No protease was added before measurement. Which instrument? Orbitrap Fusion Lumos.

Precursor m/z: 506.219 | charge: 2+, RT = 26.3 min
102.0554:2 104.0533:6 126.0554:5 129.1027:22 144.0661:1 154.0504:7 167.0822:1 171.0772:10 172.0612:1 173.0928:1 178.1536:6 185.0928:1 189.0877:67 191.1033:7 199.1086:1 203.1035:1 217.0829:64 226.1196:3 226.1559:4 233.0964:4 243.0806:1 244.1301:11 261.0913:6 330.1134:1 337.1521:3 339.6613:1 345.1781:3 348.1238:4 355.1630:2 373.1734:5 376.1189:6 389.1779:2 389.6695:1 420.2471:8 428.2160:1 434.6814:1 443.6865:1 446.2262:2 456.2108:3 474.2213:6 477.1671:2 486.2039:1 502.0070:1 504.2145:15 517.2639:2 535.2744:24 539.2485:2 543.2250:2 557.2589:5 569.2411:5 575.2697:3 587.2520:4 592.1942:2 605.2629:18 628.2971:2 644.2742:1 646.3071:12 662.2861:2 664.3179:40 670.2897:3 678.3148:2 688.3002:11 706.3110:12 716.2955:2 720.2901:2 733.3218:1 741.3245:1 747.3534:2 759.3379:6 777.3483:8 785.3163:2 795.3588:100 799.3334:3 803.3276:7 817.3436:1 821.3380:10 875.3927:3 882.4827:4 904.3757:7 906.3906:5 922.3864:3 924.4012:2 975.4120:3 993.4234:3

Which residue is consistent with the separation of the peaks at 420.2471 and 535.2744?
The interval measures 115.0273 and matches aspartate (D), residue mass 115.0269.

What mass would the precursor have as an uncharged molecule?
By the relation M = (m/z − 1.00728) × 2, M is 1010.423 Da.

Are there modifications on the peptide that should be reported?
No modification to report.

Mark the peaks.
191.1033 is y2 +TA | 420.2471 is y4 +KT | 535.2744 is y5 +D | 664.3179 is y6 +E | 795.3588 is y7 +M | 924.4012 is y8 +E | 217.0829 is b2 +SE | 348.1238 is b3 +M | 477.1671 is b4 +E | 592.1942 is b5 +D | 720.2901 is b6 +K | 821.3380 is b7 +T | 922.3864 is b8 +T | 173.0928 is y2-H2O | 517.2639 is y5-H2O | 646.3071 is y6-H2O | 777.3483 is y7-H2O | 389.1779 is y7-H2O^2 | 389.6695 is y7-NH3^2 | 906.3906 is y8-H2O | 330.1134 is b3-H2O | 803.3276 is b7-H2O | 904.3757 is b8-H2O | 189.0877 is a2 | 185.0928 is internal TT-H2O | 203.1035 is internal TT | 233.0964 is internal EM-CO | 243.0806 is internal EM-H2O | 244.1301 is internal DK | 261.0913 is internal EM | 345.1781 is internal DKT | 355.1630 is internal EDK-H2O | 373.1734 is internal EDK | 376.1189 is internal MED | 446.2262 is internal DKTT | 474.2213 is internal EDKT | 504.2145 is internal MEDK | 102.0554 is Imm-E | 104.0533 is Imm-M

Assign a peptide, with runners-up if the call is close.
{"SEMEDKTTA": "99%"}

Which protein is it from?
3'-5' RNA helicase YTHDC2 (YTHDC2, Q9H6S0), residues 1092 to 1100.

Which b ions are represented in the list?
b2, b3, b4, b5, b6, b7 and b8.